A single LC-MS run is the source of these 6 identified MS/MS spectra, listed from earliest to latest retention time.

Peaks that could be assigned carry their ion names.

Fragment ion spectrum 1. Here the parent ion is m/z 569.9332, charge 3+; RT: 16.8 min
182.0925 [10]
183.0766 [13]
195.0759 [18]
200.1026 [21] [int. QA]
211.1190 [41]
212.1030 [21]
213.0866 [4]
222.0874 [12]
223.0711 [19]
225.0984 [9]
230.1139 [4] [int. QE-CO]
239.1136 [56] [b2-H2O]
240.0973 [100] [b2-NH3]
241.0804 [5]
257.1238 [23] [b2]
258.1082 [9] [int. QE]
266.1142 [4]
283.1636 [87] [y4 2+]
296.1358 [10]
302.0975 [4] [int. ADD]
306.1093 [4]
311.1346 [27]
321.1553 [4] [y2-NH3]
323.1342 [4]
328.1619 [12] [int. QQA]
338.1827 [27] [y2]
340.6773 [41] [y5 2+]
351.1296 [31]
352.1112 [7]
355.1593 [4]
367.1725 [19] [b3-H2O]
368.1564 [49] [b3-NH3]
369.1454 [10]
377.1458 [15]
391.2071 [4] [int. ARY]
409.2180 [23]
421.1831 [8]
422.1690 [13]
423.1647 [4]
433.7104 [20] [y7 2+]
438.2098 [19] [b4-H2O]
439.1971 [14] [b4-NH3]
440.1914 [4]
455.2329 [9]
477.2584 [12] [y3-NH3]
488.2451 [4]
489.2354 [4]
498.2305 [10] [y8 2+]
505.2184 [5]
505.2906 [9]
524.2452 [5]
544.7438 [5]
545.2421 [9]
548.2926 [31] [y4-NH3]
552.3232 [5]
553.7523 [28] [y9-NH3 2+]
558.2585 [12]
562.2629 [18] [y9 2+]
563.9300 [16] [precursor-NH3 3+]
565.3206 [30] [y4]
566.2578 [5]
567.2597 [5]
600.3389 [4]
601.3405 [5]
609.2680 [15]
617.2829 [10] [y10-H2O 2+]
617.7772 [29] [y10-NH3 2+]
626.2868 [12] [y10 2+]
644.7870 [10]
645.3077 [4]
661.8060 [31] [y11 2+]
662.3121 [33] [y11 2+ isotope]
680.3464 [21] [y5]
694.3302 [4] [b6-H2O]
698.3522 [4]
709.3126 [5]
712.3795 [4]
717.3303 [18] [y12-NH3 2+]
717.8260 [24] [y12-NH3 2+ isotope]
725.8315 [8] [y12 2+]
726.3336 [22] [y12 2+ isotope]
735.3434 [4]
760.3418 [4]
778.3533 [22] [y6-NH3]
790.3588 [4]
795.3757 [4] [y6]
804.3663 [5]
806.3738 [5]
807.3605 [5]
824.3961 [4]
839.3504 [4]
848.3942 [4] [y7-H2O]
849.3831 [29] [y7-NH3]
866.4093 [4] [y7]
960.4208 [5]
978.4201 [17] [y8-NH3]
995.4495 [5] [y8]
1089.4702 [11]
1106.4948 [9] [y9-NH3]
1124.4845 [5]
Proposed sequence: QQQAQQEADDARYR isolated at M+1, confident
Share of listed intensity explained: 66% | Precursor neutral mass: 1706.778 Da (M+1 peak)

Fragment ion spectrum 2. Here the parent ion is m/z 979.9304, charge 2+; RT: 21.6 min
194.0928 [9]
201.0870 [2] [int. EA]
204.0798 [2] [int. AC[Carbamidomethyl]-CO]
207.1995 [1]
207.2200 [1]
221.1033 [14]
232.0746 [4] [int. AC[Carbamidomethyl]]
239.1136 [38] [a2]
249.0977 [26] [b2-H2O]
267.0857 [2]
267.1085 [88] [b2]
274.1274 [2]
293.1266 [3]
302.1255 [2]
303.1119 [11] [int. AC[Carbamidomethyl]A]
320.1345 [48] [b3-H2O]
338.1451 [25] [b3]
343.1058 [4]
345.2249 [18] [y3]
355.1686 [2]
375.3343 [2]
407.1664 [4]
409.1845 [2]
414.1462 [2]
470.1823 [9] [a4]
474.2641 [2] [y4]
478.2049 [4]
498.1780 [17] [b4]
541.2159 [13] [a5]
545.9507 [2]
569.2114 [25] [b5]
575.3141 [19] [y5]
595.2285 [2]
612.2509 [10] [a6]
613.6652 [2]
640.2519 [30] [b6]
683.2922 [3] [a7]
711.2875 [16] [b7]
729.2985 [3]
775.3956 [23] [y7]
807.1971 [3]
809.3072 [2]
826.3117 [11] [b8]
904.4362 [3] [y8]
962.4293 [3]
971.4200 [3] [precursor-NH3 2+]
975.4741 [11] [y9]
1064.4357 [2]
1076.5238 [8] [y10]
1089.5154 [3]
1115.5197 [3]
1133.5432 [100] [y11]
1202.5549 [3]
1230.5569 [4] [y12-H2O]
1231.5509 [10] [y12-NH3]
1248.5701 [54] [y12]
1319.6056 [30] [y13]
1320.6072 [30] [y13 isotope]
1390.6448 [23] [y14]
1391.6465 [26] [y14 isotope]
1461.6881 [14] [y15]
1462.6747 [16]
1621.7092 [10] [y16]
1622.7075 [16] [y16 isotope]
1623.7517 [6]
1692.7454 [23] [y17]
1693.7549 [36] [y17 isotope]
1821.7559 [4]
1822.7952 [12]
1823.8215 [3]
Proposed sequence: HEAC[Carbamidomethyl]AAAN[Deamidated]GTAEAETEAVR, confident
Mass error: +1.4 ppm | Share of listed intensity explained: 87% | Precursor neutral mass: 1957.846 Da

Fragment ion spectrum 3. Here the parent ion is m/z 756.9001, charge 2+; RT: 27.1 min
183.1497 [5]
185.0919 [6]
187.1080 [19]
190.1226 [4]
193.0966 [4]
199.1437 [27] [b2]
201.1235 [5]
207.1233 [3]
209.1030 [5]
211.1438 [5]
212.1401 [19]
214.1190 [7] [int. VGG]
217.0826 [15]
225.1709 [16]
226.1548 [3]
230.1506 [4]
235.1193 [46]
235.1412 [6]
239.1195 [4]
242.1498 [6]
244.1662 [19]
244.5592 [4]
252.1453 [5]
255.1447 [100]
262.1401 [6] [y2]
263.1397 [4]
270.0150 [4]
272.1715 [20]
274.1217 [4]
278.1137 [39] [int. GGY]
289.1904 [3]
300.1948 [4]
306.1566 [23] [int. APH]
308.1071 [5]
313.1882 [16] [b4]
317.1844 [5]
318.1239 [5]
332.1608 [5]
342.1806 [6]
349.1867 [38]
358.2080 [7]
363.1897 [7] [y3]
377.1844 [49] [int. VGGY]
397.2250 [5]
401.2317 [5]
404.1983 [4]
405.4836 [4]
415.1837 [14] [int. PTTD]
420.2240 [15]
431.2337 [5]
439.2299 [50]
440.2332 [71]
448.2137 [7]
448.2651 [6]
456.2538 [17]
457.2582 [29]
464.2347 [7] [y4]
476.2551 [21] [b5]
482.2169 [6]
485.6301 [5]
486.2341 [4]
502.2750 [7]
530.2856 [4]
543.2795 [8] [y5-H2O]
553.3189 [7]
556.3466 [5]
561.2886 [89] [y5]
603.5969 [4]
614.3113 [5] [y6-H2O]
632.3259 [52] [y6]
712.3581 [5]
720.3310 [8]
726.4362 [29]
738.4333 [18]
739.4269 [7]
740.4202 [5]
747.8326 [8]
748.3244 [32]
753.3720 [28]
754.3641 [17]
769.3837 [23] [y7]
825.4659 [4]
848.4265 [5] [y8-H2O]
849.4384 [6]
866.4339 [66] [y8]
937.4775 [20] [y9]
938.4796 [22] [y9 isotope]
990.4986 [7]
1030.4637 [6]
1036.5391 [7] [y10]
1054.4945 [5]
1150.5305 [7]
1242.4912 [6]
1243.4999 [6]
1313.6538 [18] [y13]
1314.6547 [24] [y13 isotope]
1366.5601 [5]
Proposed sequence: VVGGYVAPHAPTTDK isolated at M+1, confident
Share of listed intensity explained: 39% | Precursor neutral mass: 1511.786 Da (M+1 peak)

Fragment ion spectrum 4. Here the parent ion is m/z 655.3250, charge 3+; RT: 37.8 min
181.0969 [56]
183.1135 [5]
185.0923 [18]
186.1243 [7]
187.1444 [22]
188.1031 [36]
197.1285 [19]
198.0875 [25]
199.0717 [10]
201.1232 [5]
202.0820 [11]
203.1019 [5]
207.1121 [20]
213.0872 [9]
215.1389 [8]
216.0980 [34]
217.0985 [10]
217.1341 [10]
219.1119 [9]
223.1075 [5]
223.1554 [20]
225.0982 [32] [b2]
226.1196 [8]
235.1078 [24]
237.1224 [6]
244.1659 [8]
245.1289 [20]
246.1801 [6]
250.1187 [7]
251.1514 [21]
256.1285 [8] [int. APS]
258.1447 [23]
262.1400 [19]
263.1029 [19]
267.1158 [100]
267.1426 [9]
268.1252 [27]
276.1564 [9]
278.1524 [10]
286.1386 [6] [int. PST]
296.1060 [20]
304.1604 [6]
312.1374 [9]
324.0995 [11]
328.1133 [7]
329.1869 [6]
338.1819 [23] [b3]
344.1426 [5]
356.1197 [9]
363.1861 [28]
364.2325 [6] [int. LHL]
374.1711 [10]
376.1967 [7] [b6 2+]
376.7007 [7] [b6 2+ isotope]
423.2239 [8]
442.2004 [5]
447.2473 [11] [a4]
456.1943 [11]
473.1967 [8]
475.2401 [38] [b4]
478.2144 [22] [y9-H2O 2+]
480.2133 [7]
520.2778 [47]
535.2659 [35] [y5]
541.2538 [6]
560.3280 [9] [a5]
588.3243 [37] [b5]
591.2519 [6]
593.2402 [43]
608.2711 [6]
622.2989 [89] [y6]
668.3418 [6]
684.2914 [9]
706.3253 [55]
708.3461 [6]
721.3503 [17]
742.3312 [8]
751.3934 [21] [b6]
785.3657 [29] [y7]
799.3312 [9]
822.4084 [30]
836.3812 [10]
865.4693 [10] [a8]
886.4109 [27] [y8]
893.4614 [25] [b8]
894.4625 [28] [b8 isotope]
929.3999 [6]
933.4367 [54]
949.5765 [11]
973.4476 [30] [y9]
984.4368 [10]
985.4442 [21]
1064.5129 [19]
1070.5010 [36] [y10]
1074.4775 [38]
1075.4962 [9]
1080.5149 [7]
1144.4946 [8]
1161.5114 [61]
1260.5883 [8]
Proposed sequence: SHLHLYAAPSTYSGMTAR isolated at M+1, confident
Share of listed intensity explained: 29% | Precursor neutral mass: 1962.953 Da (M+1 peak)

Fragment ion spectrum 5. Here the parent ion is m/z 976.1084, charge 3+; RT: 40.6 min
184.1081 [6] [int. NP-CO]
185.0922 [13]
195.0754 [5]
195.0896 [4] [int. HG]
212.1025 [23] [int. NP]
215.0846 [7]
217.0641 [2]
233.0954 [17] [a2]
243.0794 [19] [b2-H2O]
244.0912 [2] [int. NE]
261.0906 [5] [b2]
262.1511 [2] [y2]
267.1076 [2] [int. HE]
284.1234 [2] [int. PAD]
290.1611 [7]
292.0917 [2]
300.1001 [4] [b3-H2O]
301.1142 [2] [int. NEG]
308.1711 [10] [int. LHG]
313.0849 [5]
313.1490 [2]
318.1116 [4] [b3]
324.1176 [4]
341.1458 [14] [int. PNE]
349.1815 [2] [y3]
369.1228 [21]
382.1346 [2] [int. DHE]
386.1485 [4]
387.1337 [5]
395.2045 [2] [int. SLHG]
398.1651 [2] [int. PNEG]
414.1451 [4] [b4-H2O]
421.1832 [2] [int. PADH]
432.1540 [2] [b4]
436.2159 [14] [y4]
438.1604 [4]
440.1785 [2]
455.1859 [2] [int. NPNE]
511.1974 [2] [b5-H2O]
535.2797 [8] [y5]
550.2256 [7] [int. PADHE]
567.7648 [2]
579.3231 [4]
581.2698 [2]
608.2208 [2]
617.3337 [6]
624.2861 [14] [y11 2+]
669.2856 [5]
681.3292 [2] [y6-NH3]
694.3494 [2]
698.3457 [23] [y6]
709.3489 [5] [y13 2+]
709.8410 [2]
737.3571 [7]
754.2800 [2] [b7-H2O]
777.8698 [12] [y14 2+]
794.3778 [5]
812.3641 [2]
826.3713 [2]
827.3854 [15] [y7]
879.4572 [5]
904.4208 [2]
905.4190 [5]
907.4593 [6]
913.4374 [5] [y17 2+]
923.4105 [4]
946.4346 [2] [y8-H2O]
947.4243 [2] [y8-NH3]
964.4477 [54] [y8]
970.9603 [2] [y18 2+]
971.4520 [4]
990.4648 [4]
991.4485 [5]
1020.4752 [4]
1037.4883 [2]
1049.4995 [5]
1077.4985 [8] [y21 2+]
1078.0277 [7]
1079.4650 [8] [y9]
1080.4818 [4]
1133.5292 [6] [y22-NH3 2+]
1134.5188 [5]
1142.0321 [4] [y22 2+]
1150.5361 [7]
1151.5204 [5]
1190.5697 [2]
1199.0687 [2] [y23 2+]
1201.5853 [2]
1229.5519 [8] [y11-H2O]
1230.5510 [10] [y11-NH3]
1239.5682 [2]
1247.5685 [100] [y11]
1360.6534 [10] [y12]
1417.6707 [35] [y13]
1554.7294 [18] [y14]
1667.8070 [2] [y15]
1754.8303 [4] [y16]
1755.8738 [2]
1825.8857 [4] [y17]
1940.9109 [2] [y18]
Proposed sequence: EMGNPNEGGVDASLHGLPADHEYVSSSR isolated at M+1, confident
Share of listed intensity explained: 72% | Precursor neutral mass: 2925.303 Da (M+1 peak)

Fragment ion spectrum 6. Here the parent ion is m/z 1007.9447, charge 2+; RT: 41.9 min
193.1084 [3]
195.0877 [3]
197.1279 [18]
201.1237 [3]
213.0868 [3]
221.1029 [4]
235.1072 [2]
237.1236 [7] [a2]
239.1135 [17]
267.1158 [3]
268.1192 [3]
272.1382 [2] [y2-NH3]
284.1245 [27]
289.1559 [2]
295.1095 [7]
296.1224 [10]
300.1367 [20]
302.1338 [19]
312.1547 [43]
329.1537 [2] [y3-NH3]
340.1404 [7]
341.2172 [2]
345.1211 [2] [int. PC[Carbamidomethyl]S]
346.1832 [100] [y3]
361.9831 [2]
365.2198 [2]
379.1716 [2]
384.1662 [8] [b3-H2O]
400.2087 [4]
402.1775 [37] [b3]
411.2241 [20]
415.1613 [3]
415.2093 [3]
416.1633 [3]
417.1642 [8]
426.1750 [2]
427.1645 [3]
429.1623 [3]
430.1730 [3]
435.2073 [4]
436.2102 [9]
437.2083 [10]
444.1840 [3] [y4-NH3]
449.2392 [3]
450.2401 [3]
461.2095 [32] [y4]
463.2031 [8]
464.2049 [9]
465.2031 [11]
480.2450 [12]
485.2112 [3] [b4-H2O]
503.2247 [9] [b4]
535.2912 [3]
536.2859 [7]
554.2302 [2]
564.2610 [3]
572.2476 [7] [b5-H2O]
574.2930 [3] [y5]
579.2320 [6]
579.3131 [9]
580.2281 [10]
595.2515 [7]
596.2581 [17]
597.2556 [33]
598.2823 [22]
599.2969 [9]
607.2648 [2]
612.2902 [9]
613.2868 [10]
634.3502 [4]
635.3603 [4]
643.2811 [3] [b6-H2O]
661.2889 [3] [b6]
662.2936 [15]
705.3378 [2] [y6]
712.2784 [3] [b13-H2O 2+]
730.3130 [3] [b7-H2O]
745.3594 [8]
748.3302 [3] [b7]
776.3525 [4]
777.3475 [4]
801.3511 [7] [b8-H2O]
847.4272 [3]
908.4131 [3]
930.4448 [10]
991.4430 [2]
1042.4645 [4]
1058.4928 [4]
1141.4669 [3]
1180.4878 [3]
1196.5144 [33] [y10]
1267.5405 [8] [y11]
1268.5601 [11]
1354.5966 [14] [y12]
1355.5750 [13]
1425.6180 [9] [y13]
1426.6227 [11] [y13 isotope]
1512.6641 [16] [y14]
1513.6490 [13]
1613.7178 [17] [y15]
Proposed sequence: TYHTSASAPC[Carbamidomethyl]SFMLN[Deamidated]GNR, confident
Mass error: +3.7 ppm | Share of listed intensity explained: 38% | Precursor neutral mass: 2013.875 Da

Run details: The sample analysed here came from Leishmania mexicana MHOM/GT/2001/U1103. Peptides were generated by digestion with trypsin. Acquired on Q Exactive with HCD.